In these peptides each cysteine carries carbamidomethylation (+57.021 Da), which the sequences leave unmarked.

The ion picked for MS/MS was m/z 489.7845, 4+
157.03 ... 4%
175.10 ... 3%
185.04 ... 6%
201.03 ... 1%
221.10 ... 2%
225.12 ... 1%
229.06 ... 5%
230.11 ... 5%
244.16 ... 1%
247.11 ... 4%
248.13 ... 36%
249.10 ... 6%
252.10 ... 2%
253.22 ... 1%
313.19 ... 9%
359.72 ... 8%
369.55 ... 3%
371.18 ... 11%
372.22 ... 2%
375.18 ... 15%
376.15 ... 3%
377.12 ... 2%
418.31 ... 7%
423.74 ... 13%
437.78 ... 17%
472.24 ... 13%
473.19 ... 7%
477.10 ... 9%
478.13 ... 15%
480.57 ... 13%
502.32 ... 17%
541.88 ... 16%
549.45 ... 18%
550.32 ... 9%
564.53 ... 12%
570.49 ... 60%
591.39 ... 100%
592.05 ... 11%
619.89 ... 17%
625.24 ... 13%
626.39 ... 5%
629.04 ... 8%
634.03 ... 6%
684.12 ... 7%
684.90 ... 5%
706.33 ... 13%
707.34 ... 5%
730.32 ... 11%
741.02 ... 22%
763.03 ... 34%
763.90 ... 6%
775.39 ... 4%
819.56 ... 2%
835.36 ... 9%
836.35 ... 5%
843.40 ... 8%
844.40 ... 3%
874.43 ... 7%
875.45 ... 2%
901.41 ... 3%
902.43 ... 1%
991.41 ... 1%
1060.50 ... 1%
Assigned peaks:
- y2+ +PK[+4.0251], 248.13
- y9++, 477.10
- y10++ +E, 541.88
- y11++ +V, 591.39
- y12++ +G, 619.89
- y17+++, 629.04
- b2+ +AL, 185.04
- b6++, 359.72
- b7+ +G, 775.39
- b8+ +V, 874.43
- b8++, 437.78
- b9++ +E, 502.32
- b10+ +G, 1060.50
- b16+++, 570.49
- a2+, 157.03
- y14++ or b14++, 741.02
- b8+ iso1, 875.45
Sequences that fit:
- ALER[+6.0201]LEGVEGVAHIIDPK[+4.0251] (99%)
Mods: a heavy SILAC label on R4 and a SILAC label on K18
Elemental formula: C80[13C]6H140[2H]4N24O27
Calculated monoisotopic mass: 1955.1085 Da
Matched intensity: 50%
Bond coverage: 8 of 17
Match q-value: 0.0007
Protein match: Cytoplasmic dynein 1 heavy chain 1 (DYNC1H1, Q14204)
Protein positions: 2240-2257
Organism: Homo sapiens
Observed mass: 1955.109 Da

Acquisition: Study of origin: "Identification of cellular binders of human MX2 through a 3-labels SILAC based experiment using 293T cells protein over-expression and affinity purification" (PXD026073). Taxonomy: Homo sapiens. SILAC-labelled 293T cells transfected with tagged constructs; streptavidin affinity purification; pooled samples on SDS-PAGE, in-gel trypsin digestion; nanoLC C18 reversed phase, Orbitrap Velos Pro, data-dependent Top20 CID. Digest: trypsin. The peptides were measured on LTQ Orbitrap Velos. MS2 resolution: low (0.5 m/z tolerance).